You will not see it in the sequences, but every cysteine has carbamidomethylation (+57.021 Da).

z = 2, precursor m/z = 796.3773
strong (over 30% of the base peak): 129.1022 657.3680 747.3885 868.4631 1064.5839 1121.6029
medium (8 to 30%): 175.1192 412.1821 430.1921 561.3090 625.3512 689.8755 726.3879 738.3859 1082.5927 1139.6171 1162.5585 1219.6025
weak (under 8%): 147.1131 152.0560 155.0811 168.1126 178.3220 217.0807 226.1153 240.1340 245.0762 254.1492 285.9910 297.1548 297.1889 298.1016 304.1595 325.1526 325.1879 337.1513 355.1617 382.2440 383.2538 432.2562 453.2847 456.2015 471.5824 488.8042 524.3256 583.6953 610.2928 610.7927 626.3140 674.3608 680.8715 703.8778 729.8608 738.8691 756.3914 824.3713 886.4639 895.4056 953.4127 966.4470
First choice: DEKGPVAAS[+79.9663]PQKER
Estimated probability: 0.99
Mods: phosphorylation on S9; Calculated monoisotopic mass: 1590.7403 Da; Precursor mass error: -0.2 ppm; Matched intensity: 69%; Backbone bonds with an ion: 11 of 13; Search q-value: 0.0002; Protein match: A-kinase anchor protein 5 (Akap5, D3YVF0); Organism: Mus musculus; Precursor neutral mass: 1590.740 Da
Peaks accounted for: {"175.1192": "y1+", "304.1595": "y2+", "432.2562": "y3+", "657.3680": "y5+", "824.3713": "y6+", "895.4056": "y7+", "966.4470": "y8+", "1162.5585": "y10+", "1219.6025": "y11+", "610.2928": "y11++", "738.8691": "y13++", "245.0762": "b2+", "430.1921": "b4+", "626.3140": "b6+", "726.3879": "y6-H3PO4+", "868.4631": "y8-H3PO4+", "1064.5839": "y10-H3PO4+", "1121.6029": "y11-H3PO4+", "561.3090": "y11-H3PO4++", "625.3512": "y12-H3PO4++", "689.8755": "y13-H3PO4++", "729.8608": "y13-H2O++", "355.1617": "b3-H2O+", "412.1821": "b4-H2O+", "217.0807": "a2+", "747.3885": "precursor-H3PO4++", "155.0811": "internal GP", "254.1492": "internal GPV", "325.1879": "internal GPVA", "382.2440": "internal KGPV", "610.7927": "y11++ M+1"}

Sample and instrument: Species of origin: Mus musculus. Sample conditions: extract: phosphopeptides (titanium dioxide enrichment). Proteins were proteolysed with trypsin. The experiment used Q Exactive as its mass spectrometer.